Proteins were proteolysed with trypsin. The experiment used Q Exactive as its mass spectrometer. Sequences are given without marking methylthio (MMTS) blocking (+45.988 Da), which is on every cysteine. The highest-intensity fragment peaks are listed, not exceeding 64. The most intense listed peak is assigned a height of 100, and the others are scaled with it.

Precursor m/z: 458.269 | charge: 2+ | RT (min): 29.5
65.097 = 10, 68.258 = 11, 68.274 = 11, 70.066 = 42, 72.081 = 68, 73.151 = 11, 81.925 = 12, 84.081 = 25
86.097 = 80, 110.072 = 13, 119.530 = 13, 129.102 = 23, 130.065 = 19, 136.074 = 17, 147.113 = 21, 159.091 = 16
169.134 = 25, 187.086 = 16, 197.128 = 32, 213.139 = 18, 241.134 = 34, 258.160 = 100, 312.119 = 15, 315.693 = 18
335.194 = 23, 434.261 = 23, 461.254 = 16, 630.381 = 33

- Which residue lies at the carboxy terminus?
  Lysine, K.

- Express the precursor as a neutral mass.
  First m/z − 1.00728, then × 2: 914.523 Da.

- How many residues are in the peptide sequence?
  Residues: 8.

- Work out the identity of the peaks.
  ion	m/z
y1 +K	147.113
y3 +TS	335.194
y4 +V	434.261
y6 +PV	630.381
y6^2+	315.693
y1-H2O	129.102
a2	258.160
internal VP-CO	169.134
internal VP	197.128
imm. P	70.066
imm. V	72.081
imm. K-NH3	84.081
imm. W	159.091

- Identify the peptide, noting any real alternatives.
  WVPVVTSK (98%)

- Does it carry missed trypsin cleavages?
  There are none.

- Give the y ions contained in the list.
  y1, y3, y4 and y6.